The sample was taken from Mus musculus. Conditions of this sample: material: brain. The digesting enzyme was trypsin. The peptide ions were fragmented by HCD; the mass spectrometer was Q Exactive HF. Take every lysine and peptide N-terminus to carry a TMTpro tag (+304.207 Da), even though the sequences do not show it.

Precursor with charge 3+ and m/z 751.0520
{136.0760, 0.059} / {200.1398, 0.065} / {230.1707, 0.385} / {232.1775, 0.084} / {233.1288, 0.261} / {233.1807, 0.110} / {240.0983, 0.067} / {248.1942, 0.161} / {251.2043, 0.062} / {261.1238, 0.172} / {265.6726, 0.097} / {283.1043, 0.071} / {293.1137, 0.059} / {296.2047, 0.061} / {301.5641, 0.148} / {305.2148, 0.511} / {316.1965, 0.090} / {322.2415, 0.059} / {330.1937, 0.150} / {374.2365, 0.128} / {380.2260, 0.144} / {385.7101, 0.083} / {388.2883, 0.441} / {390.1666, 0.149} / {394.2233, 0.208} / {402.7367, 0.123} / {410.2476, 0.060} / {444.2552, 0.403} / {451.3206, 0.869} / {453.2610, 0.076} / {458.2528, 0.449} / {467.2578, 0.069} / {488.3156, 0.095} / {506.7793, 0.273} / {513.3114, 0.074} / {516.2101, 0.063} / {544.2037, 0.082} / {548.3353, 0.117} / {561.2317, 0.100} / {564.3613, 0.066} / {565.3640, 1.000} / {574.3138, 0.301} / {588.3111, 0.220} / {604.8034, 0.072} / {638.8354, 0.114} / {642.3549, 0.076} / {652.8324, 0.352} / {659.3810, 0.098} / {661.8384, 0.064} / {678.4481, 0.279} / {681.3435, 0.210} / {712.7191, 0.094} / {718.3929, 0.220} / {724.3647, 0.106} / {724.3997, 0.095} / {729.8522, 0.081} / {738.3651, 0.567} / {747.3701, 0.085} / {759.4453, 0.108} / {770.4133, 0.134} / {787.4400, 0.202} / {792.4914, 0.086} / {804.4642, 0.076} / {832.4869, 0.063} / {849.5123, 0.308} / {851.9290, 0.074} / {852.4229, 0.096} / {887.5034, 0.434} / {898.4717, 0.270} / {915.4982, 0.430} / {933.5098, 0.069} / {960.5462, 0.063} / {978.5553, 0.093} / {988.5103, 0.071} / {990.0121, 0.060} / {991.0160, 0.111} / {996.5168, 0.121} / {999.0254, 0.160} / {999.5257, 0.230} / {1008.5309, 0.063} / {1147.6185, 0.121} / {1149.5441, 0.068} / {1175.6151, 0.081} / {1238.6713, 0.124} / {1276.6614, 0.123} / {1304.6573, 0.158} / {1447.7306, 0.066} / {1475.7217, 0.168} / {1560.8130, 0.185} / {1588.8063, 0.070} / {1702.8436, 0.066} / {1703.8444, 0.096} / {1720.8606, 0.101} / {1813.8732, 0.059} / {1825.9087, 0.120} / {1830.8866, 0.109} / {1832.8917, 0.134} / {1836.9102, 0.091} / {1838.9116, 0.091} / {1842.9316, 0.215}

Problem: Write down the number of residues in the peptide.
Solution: Its length is 13 residues.

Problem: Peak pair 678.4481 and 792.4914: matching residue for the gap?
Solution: The residue mass of asparagine (N) is 114.0429, which matches the gap of 114.0433.

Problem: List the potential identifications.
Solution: S[Phospho]REQQPYEGNINK (0.99)

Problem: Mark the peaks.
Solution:
136.0760 imm Y
233.1288 internal PY-CO
261.1238 internal PY
265.6726 b2-H3PO4++
293.1137 internal YE
305.2148 tag ion
330.1937 b3-H3PO4++
390.1666 internal PYE
394.2233 b4-H3PO4++
451.3206 y1
458.2528 b5-H3PO4++
506.7793 b6-H3PO4++
548.3353 y2-NH3
561.2317 internal PYEGN
565.3640 y2
588.3111 b7-H3PO4++
652.8324 b8-H3PO4++
659.3810 b3-H3PO4
678.4481 y3
681.3435 b9-H3PO4++
718.3929 precursor-H3PO4+++
738.3651 b10-H3PO4++
787.4400 b4-H3PO4
792.4914 y4
832.4869 y5-NH3
849.5123 y5
851.9290 b12-H3PO4++
915.4982 b5-H3PO4
960.5462 y6-H2O
978.5553 y6
1175.6151 b7-H3PO4
1238.6713 y8
1304.6573 b8-H3PO4
1475.7217 b10-H3PO4
1588.8063 b11-H3PO4
1702.8436 b12-H3PO4
1703.8444 b12-H3PO4 iso1